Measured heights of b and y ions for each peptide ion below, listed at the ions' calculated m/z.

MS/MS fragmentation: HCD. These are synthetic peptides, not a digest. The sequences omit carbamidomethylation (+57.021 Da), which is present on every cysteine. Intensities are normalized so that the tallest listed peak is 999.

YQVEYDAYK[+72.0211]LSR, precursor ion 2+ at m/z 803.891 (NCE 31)
1443.71 → 1 y11
1315.65 → 479 y10
1216.58 → 356 y9
1087.54 → 319 y8
924.48 → 178 y7
869.37 → 14 b7
809.45 → 205 y6
798.33 → 3 b6
738.41 → 98 y5
722.36 → 1 y11²⁺
683.30 → 9 b5
673.32 → 3 b10²⁺
616.78 → 3 b9²⁺
575.35 → 96 y4
544.27 → 24 y8²⁺
520.24 → 33 b4
462.74 → 1 y7²⁺
391.20 → 161 b3
375.24 → 70 y3
292.13 → 999 b2
262.15 → 112 y2
175.12 → 156 y1

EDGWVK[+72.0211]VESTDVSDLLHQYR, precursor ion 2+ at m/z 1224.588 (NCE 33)
1961.00 → 107 y16
1861.93 → 433 y15
1661.81 → 666 y14
1562.74 → 999 y13
1433.70 → 702 y12
1346.67 → 273 y11
1245.62 → 354 y10
1130.60 → 590 y9
1031.53 → 453 y8
944.49 → 136 y7
931.47 → 67 y15²⁺
886.43 → 87 b7
829.47 → 847 y6
787.36 → 286 b6
716.38 → 280 y5
603.30 → 660 y4
587.25 → 306 b5
488.18 → 457 b4
466.24 → 450 y3
338.18 → 272 y2
302.10 → 252 b3
245.08 → 84 b2
175.12 → 216 y1

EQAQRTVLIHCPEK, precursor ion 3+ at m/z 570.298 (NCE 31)
995.53 → 283 y8
896.47 → 665 y7
783.38 → 847 y6
717.37 → 407 b12²⁺
670.30 → 999 y5
548.79 → 190 y9²⁺
533.24 → 410 y4
463.76 → 75 b8²⁺
448.74 → 371 y7²⁺
373.21 → 893 y3
335.65 → 89 y5²⁺
276.16 → 324 y2
147.11 → 548 y1

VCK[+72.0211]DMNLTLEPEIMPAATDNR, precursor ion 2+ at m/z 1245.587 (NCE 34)
1615.77 → 228 b13
1557.76 → 230 y14
1456.71 → 215 y13
1343.63 → 258 y12
1214.58 → 943 y11
988.49 → 174 y9
875.40 → 230 y8
744.36 → 489 y7
505.24 → 138 y4
289.16 → 607 y2
175.12 → 999 y1

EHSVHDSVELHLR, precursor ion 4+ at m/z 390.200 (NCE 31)
853.49 → 120 y7
766.46 → 110 y6
667.39 → 278 y5
553.29 → 224 y9²⁺
538.35 → 167 y4
510.72 → 158 b9²⁺
484.76 → 178 y8²⁺
476.92 → 94 y12³⁺
453.21 → 48 b4
431.23 → 999 y11³⁺
425.26 → 774 y3
383.73 → 129 y6²⁺
369.20 → 349 y9³⁺
334.20 → 40 y5²⁺
295.64 → 170 b5²⁺
288.20 → 428 y2
269.68 → 193 y4²⁺
267.11 → 175 b2
213.13 → 470 y3²⁺
175.12 → 343 y1

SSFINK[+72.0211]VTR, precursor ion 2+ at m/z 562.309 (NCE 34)
949.55 → 261 y7
802.48 → 624 y6
689.39 → 944 y5
575.35 → 106 y4
375.24 → 181 y3
322.14 → 92 b3
276.17 → 157 y2
175.12 → 999 y1
175.07 → 68 b2

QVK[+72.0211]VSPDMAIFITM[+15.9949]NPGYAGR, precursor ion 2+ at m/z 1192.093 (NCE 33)
1242.59 → 212 y11
982.44 → 351 y9
734.36 → 294 y7
620.32 → 568 y6
527.32 → 215 b4
428.25 → 999 b3
232.14 → 190 y2
228.13 → 310 b2
175.12 → 641 y1

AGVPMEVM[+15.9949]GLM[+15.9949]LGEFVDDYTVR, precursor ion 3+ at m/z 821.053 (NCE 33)
1460.67 → 69 y12
1313.64 → 300 y11
1200.55 → 686 y10
1195.56 → 80 y21²⁺
1148.51 → 88 b11
1143.53 → 278 y9
1117.51 → 38 y19²⁺
1014.49 → 558 y8
1001.48 → 99 b10
888.40 → 46 b9
867.42 → 702 y7
831.37 → 42 b8
768.35 → 999 y6
684.34 → 74 b7
653.33 → 392 y5
585.27 → 103 b6
572.27 → 41 y9²⁺
538.30 → 467 y4
375.24 → 108 y3
327.17 → 36 y5²⁺
325.19 → 38 b4
274.19 → 84 y2
228.13 → 600 b3
175.12 → 330 y1
129.07 → 45 b2

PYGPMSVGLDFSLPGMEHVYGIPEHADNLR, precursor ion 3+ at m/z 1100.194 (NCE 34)
1934.92 → 126 y17
1837.86 → 49 y16
1780.84 → 25 y15
1649.80 → 50 y14
1649.77 → 50 b16
1520.76 → 118 y13
1383.70 → 188 y12
1364.66 → 52 b13
1284.63 → 607 y11
1284.12 → 36 y23²⁺
1255.61 → 35 y22²⁺
1141.55 → 47 y20²⁺
1121.57 → 335 y10
1064.55 → 79 y9
1017.47 → 50 b10
967.96 → 162 y17²⁺
951.46 → 999 y8
919.44 → 29 y16²⁺
902.44 → 23 b9
854.41 → 40 y7
789.36 → 25 b8
732.34 → 30 b7
725.37 → 241 y6
633.27 → 74 b6
588.31 → 93 y5
546.24 → 112 b5
517.27 → 65 y4
415.20 → 47 b4
402.25 → 335 y3
318.14 → 220 b3
288.20 → 25 y2
261.12 → 89 b2
175.12 → 177 y1

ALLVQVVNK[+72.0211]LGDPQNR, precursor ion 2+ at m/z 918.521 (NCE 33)
1651.91 → 10 y14
1538.83 → 32 y13
1439.76 → 144 y12
1311.70 → 142 y11
1212.63 → 235 y10
1113.56 → 204 y9
1037.64 → 34 b9
999.52 → 58 y8
837.52 → 8 b8
799.41 → 114 y7
723.48 → 15 b7
686.32 → 160 y6
629.30 → 39 y5
624.41 → 49 b6
525.34 → 59 b5
514.27 → 999 y4
417.22 → 6 y3
397.28 → 73 b4
298.21 → 258 b3
289.16 → 25 y2
185.13 → 193 b2
175.12 → 47 y1